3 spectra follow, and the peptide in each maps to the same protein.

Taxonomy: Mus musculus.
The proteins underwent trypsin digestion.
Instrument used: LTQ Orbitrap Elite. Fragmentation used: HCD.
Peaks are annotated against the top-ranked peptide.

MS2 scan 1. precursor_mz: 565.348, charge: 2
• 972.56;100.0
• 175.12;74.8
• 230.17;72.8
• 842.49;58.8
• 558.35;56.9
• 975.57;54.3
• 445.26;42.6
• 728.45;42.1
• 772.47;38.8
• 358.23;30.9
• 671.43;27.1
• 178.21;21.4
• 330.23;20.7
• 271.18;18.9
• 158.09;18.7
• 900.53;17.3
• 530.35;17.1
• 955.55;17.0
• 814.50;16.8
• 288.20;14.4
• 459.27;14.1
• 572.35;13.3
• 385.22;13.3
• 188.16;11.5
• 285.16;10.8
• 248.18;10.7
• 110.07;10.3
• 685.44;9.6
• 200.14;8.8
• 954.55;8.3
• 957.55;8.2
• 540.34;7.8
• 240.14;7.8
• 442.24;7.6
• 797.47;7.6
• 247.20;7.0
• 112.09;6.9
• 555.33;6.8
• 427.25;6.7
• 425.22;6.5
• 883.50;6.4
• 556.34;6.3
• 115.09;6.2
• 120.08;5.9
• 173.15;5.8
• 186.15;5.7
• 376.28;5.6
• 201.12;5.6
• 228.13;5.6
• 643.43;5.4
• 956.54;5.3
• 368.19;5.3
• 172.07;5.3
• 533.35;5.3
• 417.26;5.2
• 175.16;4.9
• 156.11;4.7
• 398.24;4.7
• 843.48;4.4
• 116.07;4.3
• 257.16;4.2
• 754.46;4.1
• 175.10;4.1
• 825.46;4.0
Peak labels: [(175.12, "y1"), (288.20, "y2"), (459.27, "y4"), (572.35, "y5"), (685.44, "y6"), (772.47, "y7"), (358.23, "b1"), (445.26, "b2"), (558.35, "b3"), (671.43, "b4"), (728.45, "b5"), (842.49, "b6"), (158.09, "y1-17"), (271.18, "y2-17"), (385.22, "y3-17"), (442.24, "y4-17"), (555.33, "y5-17"), (754.46, "y7-18"), (427.25, "b2-18"), (540.34, "b3-18"), (825.46, "b6-17"), (330.23, "a1"), (417.26, "a2"), (530.35, "a3"), (643.43, "a4"), (814.50, "a6"), (556.34, "prec-18^2+"), (172.07, "internal GN"), (200.14, "internal NI-28"), (201.12, "internal SL"), (228.13, "internal NI"), (285.16, "internal LGN"), (398.24, "internal LLGN"), (112.09, "Imm-R-17"), (230.17, "intact tag")]
Candidate: [TMT6plex]-QSLLGNIR - 99%

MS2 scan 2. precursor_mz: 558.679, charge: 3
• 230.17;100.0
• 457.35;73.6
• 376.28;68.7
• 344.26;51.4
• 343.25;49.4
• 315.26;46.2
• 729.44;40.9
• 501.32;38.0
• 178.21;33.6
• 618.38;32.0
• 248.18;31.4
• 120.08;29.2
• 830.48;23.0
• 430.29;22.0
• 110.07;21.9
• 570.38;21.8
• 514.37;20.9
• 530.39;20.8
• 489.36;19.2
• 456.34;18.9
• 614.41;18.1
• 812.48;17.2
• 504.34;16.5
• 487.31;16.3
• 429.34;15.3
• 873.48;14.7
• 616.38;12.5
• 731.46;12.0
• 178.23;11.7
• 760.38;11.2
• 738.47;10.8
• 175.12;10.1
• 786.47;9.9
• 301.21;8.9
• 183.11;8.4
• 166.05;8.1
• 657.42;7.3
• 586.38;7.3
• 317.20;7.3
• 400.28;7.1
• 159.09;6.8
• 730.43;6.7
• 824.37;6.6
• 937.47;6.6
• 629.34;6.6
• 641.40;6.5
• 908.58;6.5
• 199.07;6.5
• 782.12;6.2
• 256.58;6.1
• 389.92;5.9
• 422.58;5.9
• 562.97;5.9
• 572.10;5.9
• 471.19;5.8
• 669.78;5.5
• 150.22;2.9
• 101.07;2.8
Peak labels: [(376.28, "y1"), (504.34, "y2"), (618.38, "y3"), (731.46, "y4"), (317.20, "b1"), (430.29, "b2"), (501.32, "b3"), (614.41, "b4"), (729.44, "b5"), (830.48, "b6"), (487.31, "y2-17"), (812.48, "b6-18"), (101.07, "Imm-Q"), (230.17, "intact tag")]
Candidate: [TMT6plex]-SIAIDTIINQK[TMT6plex] - 99%

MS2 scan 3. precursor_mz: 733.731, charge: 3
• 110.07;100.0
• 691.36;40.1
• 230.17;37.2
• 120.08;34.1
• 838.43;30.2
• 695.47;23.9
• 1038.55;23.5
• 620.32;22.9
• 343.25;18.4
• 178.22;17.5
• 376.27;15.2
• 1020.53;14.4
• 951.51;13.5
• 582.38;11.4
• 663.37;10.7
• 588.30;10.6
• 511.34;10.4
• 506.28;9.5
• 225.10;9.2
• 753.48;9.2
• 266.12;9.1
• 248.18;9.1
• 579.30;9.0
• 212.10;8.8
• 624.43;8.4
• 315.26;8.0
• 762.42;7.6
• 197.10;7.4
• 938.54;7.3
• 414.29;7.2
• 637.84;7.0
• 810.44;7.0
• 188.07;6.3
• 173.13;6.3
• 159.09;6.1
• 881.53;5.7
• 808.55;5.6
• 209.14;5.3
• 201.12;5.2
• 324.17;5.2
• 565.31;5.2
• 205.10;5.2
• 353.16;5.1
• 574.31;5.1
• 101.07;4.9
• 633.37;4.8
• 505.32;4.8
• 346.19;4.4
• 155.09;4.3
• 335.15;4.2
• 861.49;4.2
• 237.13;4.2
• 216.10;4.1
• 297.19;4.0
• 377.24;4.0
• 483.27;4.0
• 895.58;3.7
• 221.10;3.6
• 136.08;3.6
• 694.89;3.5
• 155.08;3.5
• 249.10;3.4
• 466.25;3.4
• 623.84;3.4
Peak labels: [(565.31, "y15^3+"), (377.24, "b1"), (506.28, "b2"), (620.32, "b3"), (691.36, "b4"), (838.43, "b5"), (951.51, "b6"), (1038.55, "b7"), (588.30, "b8^2+"), (637.84, "b9^2+"), (1020.53, "b7-18"), (579.30, "b8-18^2+"), (663.37, "a4"), (810.44, "a5"), (173.13, "internal LS-28"), (197.10, "internal SH-28"), (201.12, "internal LS"), (209.14, "internal HV-28"), (216.10, "internal SQ"), (225.10, "internal SH"), (237.13, "internal HV"), (266.12, "internal QH"), (324.17, "internal SHV"), (335.15, "internal SQH-18"), (353.16, "internal SQH"), (101.07, "Imm-Q"), (110.07, "Imm-H"), (120.08, "Imm-F"), (230.17, "intact tag")]
Candidate: [TMT6plex]-FENAFLSHVISQHQSLL - 99%

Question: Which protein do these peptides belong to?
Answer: ATP synthase F(1) complex subunit alpha, mitochondrial (Atp5f1a, Q03265).

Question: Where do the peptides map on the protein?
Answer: SIAIDTIINQK (220-230), FENAFLSHVISQHQSLL (507-523), QSLLGNIR (520-527).

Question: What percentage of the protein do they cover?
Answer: Sequence coverage: 32/553 residues, 6%.